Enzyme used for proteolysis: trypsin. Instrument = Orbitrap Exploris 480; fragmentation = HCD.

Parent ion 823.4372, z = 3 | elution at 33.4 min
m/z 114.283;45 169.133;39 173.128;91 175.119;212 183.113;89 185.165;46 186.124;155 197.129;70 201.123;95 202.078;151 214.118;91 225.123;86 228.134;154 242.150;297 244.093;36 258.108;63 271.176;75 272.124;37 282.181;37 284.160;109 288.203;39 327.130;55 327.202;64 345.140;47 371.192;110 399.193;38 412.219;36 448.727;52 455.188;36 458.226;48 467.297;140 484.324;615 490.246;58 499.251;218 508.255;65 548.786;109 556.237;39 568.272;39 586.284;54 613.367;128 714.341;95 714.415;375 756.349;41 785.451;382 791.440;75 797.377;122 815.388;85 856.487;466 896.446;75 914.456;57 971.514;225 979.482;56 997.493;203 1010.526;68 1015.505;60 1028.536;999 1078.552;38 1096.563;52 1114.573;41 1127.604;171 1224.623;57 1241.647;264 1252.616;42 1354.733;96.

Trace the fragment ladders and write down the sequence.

The neutral mass is 2467.290 Da for the 3+ precursor at m/z 823.4372.

We read the y series from the C-terminus, starting from water plus a proton (19.018):
y1 175.119: +156.101 = R
y2 288.203: +113.084 = L/I
y4 484.324: +196.121 = tentatively P + V, order unknown
y5 613.367: +129.043 = E
y6 714.415: +101.048 = T
y7 785.451: +71.036 = A
y8 856.487: +71.036 = A
y9 971.514: +115.027 = D
y10 1028.536: +57.022 = G
y11 1127.604: +99.068 = V
y12 1241.647: +114.043 = N
y13 1354.733: +113.086 = L/I
From the last y ion to the intact peptide (MH+): 1113.56 = a stretch of undetermined residues

b ladder (N-terminus first), start = proton (1.007):
b2 242.150: +241.143 = tentatively L/I + Q, order unknown
b3 371.192: +129.042 = E
b4 458.226: +87.034 = S
b5 586.284: +128.058 = Q
b ion 714.341: +128.057 = tentatively Q, or A + G, order unknown
b ion 815.388: +101.047 = T
b ion 914.456: +99.068 = V
b ion 1015.505: +101.049 = T
b ion 1114.573: +99.068 = V

These singly charged ions give only part of the sequence: [241.143 Da]ESQ[128.057 Da]TVTVLNVGDAATE[196.121 Da]LR. Read L as L or I.

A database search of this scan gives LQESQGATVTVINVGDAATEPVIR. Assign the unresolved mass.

Gap 241.143 -> LQ (241.143)
Gap 128.057 -> GA (128.059)
Gap 196.121 -> PV (196.121)
Peptide mass: 2467.292 Da (calculated).

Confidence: secure, 99%
Peaks accounted for: internal-PV-CO 169.133, internal-TV-CO 173.128, y1 175.119, internal-TV-H2O 183.113, internal-NV-CO 186.124, internal-PV 197.129, internal-TV 201.123, internal-NV 214.118, b2-NH3 225.123, internal-IN 228.134, b2 242.150, internal-GDA 244.093, internal-QE 258.108, y2-NH3 271.176, internal-VGD 272.124, y2 288.203, internal-QES-H2O 327.130, internal-VIN 327.202, internal-QES 345.140, b3 371.192, b4 458.226, y4-NH3 467.297, y4 484.324, b5-H2O 568.272, b5 586.284, y5 613.367, b7 714.341, y6 714.415, y7 785.451, b8-H2O 797.377, b8 815.388, y8 856.487, b9-H2O 896.446, b9 914.456, y9 971.514, b10-H2O 997.493, y10-H2O 1010.526, b10 1015.505, y10 1028.536, b11-H2O 1096.563, b11 1114.573, y11 1127.604, y12-NH3 1224.623, y12 1241.647, y13 1354.733